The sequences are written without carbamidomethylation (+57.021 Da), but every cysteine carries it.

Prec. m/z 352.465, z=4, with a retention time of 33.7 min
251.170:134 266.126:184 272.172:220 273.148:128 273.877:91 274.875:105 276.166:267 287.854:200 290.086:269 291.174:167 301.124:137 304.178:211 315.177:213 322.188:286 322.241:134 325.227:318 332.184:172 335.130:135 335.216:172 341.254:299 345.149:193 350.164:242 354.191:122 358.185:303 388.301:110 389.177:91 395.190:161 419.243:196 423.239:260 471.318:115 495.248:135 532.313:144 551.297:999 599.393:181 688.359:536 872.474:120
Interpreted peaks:
276.166: y2
423.239: y3
551.297: y4
688.359: y5
872.474: y7
341.254: b3
322.188: internal-ALH
325.227: internal-KVP
419.243: internal-PALH
Candidate: LKVPPALHQFTR
Estimated probability: 0.99
Modifications: none; Molecular formula: C66H107N19O15; Calculated mass: 1405.8194 Da; Cleavages seen: 6 of 11; Source protein: 60S ribosomal protein L7a (F2DE13); Species: Hordeum vulgare; Observed mass: 1405.831 Da

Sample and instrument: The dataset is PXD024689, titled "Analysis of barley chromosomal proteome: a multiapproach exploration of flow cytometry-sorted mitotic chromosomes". Sample: Hordeum vulgare. Sample conditions: strain: Morex. The protein sample was treated with trypsin for digestion. Acquisition instrument: maXis.